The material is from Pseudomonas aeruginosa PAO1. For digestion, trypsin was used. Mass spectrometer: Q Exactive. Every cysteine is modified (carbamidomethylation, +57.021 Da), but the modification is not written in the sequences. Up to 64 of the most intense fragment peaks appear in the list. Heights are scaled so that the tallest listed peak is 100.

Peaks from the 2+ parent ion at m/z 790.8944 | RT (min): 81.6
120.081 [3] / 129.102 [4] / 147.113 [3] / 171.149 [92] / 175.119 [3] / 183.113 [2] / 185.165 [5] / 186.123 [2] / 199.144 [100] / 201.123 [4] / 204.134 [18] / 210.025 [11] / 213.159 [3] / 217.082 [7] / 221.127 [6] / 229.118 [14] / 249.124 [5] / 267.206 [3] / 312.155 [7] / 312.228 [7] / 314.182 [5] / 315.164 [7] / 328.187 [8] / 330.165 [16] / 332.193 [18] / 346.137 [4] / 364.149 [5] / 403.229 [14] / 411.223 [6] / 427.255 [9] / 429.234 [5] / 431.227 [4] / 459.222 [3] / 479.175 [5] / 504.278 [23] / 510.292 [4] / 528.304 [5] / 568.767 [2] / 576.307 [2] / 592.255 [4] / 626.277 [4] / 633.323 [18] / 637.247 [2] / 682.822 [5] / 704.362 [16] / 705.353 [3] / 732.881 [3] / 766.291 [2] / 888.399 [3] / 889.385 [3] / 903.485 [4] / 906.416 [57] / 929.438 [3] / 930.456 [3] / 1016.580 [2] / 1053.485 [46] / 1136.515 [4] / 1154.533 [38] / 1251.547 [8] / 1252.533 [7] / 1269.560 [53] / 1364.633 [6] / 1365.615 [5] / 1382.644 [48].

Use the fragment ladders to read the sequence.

The neutral mass of the precursor (m/z 790.8944, 2+) is 1579.774 Da.

The y ladder begins at 19.018 (water plus a proton) and is read from the C-terminus:
y1 147.113: +128.095 = K
y2 204.134: +57.021 = G
y3 332.193: +128.059 = Q
y4 403.229: +71.036 = A
y5 504.278: +101.049 = T
y6 633.323: +129.045 = E
y7 704.362: +71.039 = A
y9 906.416: +202.054 = a gap that fits D + S (order open)
y10 1053.485: +147.069 = F
y11 1154.533: +101.048 = T
y12 1269.560: +115.027 = D
y13 1382.644: +113.084 = L/I
MH+ minus the last y ion: 198.14 = a gap consistent with V + V

From a start of one proton (1.007), the b ions read from the N-terminal end:
b2 199.144: +198.137 = a gap consistent with V + V
b3 312.228: +113.084 = L/I
b4 427.255: +115.027 = D
b5 528.304: +101.049 = T

Combined: [198.137 Da]LDTF[202.054 Da]AETAQGK. These steps give only the mass of each gap. L = Leu or Ile.

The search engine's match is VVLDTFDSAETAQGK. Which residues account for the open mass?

The gap of 198.137 is VV, calculated 198.137.
The gap of 202.054 is DS, calculated 202.059.
The whole peptide comes to 1579.773 Da, against 1579.774 measured.

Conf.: 0.99
Identified fragments: 147.113 (y1+) | 204.134 (y2+) | 332.193 (y3+) | 403.229 (y4+) | 504.278 (y5+) | 633.323 (y6+) | 704.362 (y7+) | 906.416 (y9+) | 1053.485 (y10+) | 1154.533 (y11+) | 1269.560 (y12+) | 1382.644 (y13+) | 199.144 (b2+) | 312.228 (b3+) | 427.255 (b4+) | 528.304 (b5+) | 129.102 (y1-H2O+) | 186.123 (y2-H2O+) | 314.182 (y3-H2O+) | 315.164 (y3-NH3+) | 888.399 (y9-H2O+) | 889.385 (y9-NH3+) | 1136.515 (y11-H2O+) | 568.767 (y11-H2O++) | 1251.547 (y12-H2O+) | 1252.533 (y12-NH3+) | 626.277 (y12-H2O++) | 1364.633 (y13-H2O+) | 1365.615 (y13-NH3+) | 682.822 (y13-H2O++) | 510.292 (b5-H2O+) | 930.456 (b9-H2O+) | 171.149 (a2+) | 185.165 (internal-VL-CO) | 201.123 (internal-LD-CO) | 213.159 (internal-VL) | 217.082 (internal-DT) | 221.127 (internal-TF-CO) | 229.118 (internal-LD) | 249.124 (internal-TF) | 312.155 (internal-LDT-H2O) | 328.187 (internal-VLD) | 330.165 (internal-LDT) | 346.137 (internal-DTF-H2O) | 364.149 (internal-DTF) | 429.234 (internal-VLDT) | 479.175 (internal-DTFD) | 120.081 (imm(F))